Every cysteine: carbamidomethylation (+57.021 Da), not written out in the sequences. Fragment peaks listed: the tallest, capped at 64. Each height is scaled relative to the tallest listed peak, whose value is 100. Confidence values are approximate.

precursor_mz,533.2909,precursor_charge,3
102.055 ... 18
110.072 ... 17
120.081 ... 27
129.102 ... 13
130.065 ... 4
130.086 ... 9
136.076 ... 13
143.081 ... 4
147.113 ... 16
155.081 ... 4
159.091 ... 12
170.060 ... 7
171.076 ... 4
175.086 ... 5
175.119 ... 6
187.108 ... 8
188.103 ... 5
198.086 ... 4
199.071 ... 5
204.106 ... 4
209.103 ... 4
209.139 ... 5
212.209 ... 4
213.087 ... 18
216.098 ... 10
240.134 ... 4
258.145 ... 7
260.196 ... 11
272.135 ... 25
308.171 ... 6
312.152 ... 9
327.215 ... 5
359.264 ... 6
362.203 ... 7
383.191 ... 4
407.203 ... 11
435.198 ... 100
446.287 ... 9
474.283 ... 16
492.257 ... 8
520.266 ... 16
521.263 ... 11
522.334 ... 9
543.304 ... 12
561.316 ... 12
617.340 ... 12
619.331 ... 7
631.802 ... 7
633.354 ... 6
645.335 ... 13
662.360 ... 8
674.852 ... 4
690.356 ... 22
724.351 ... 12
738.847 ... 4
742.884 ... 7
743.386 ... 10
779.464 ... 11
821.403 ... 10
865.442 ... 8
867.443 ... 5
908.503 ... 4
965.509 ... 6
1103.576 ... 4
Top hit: RLGFSEEGSLYVLK - 99%
Modified residues: none
Molecular formula: C73H116N18O22
Explained intensity: 34%
Cleavages seen: 9 of 13
From protein: Calsequestrin-2 (Casq2, O09161)
Position in protein: 105-118
Taxon: Mus musculus
Precursor neutral mass: 1596.851 Da
Order not shown by the fragments: R1-G3, G8-L10
Peak identities:
102.055 ... 18 = E immonium
110.072 ... 17 = n/a
120.081 ... 27 = F immonium
129.102 ... 13 = y1-H2O+
130.065 ... 4 = n/a
130.086 ... 9 = y1-NH3+
136.076 ... 13 = Y immonium
143.081 ... 4 = n/a
147.113 ... 16 = y1+
155.081 ... 4 = n/a
159.091 ... 12 = n/a
170.060 ... 7 = n/a
171.076 ... 4 = n/a
175.086 ... 5 = n/a
175.119 ... 6 = n/a
187.108 ... 8 = n/a
188.103 ... 5 = n/a
198.086 ... 4 = n/a
199.071 ... 5 = n/a
204.106 ... 4 = n/a
209.103 ... 4 = n/a
209.139 ... 5 = n/a
212.209 ... 4 = n/a
213.087 ... 18 = n/a
216.098 ... 10 = n/a
240.134 ... 4 = int. GSL-H2O
258.145 ... 7 = int. GSL
260.196 ... 11 = y2+
272.135 ... 25 = n/a
308.171 ... 6 = n/a
312.152 ... 9 = n/a
327.215 ... 5 = b3+
359.264 ... 6 = y3+
362.203 ... 7 = n/a
383.191 ... 4 = n/a
407.203 ... 11 = n/a
435.198 ... 100 = n/a
446.287 ... 9 = a4+
474.283 ... 16 = b4+
492.257 ... 8 = n/a
520.266 ... 16 = n/a
521.263 ... 11 = n/a
522.334 ... 9 = y4+
543.304 ... 12 = b5-H2O+
561.316 ... 12 = b5+
617.340 ... 12 = n/a
619.331 ... 7 = n/a
631.802 ... 7 = n/a
633.354 ... 6 = n/a
645.335 ... 13 = n/a
662.360 ... 8 = a6+
674.852 ... 4 = n/a
690.356 ... 22 = b6+
724.351 ... 12 = n/a
738.847 ... 4 = n/a
742.884 ... 7 = n/a
743.386 ... 10 = n/a
779.464 ... 11 = y7+
821.403 ... 10 = n/a
865.442 ... 8 = n/a
867.443 ... 5 = n/a
908.503 ... 4 = y8+
965.509 ... 6 = n/a
1103.576 ... 4 = n/a
Likely interfering peptide: RDYPLPDVAHVTMLSASQK, 4+, precursor 532.78. Ions: 272.135 -> b2+ | 362.203 -> y3+ | 435.198 -> b3+ | 633.354 -> y6+ | 645.335 -> b5+ | 865.442 -> y8+

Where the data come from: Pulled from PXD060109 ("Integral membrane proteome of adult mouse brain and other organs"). Sample from Mus musculus. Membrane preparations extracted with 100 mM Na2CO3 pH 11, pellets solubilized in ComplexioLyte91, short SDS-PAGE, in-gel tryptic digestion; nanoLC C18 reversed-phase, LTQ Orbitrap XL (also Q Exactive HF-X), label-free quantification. Experimental condition: genotype: wild type; material: heart; extract: integral membrane fraction (carbonate-extracted); time: adult. The enzyme used for digestion was trypsin.